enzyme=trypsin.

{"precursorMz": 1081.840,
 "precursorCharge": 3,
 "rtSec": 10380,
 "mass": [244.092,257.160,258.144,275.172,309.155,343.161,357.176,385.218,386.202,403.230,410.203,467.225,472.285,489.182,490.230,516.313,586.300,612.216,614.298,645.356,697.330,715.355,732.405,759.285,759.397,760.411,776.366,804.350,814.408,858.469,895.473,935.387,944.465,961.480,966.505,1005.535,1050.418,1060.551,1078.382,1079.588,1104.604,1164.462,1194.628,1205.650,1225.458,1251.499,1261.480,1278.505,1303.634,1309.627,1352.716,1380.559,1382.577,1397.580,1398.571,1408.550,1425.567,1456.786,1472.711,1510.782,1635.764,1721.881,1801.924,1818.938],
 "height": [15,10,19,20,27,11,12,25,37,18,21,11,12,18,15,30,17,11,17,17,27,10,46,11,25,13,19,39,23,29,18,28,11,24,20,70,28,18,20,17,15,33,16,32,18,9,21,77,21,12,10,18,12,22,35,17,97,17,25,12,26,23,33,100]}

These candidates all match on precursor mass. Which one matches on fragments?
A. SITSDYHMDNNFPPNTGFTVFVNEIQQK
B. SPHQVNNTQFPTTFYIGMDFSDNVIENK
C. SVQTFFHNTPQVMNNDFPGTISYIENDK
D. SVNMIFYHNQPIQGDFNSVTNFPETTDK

A, that is, SITSDYHMDNNFPPNTGFTVFVNEIQQK. The number of matched b and y ions is 19 for A, 0 for B, 0 for C and 0 for D.

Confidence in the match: confident
Peak labels:
- internal-NE, 244.092
- y2-H2O+, 257.160
- y2-NH3+, 258.144
- y2+, 275.172
- internal-PPN, 309.155
- internal-VNE, 343.161
- internal-NEI, 357.176
- y3-H2O+, 385.218
- y3-NH3+, 386.202
- y3+, 403.230
- internal-PPNT, 410.203
- internal-PPNTG, 467.225
- internal-FVNE, 490.230
- y4+, 516.313
- y5+, 645.356
- y6+, 759.397
- b7+, 804.350
- y7+, 858.469
- b8+, 935.387
- y8+, 1005.535
- b9+, 1050.418
- y9+, 1104.604
- b10+, 1164.462
- y10+, 1205.650
- b11-NH3+, 1261.480
- b11+, 1278.505
- y11+, 1352.716
- a12+, 1397.580
- b12-NH3+, 1408.550
- b12+, 1425.567
- y13+, 1510.782
- y15+, 1721.881
- y16-NH3+, 1801.924
- y16+, 1818.938